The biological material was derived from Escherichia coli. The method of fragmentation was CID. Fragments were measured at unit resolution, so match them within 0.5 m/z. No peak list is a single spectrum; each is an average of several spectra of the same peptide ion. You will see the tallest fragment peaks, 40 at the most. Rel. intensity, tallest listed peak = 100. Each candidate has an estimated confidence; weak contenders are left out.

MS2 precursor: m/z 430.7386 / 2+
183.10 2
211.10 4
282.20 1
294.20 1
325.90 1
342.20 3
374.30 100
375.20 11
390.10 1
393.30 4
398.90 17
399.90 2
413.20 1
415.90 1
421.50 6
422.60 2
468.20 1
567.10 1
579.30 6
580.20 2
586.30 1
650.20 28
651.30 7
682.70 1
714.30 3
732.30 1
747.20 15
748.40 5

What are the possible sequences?
LPAWVM[Oxidation]K
ID confidence: firm
Runners-up: -

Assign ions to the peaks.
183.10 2 a2
211.10 4 b2
282.20 1 n/a
294.20 1 n/a
325.90 1 n/a
342.20 3 n/a
374.30 100 y6^2
375.20 11 n/a
390.10 1 n/a
393.30 4 y3
398.90 17 n/a
399.90 2 n/a
413.20 1 n/a
415.90 1 n/a
421.50 6 n/a
422.60 2 n/a
468.20 1 n/a
567.10 1 n/a
579.30 6 y4
580.20 2 y4+i
586.30 1 n/a
650.20 28 y5
651.30 7 y5+i
682.70 1 n/a
714.30 3 b6
732.30 1 n/a
747.20 15 y6
748.40 5 n/a

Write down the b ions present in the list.
b2 and b6.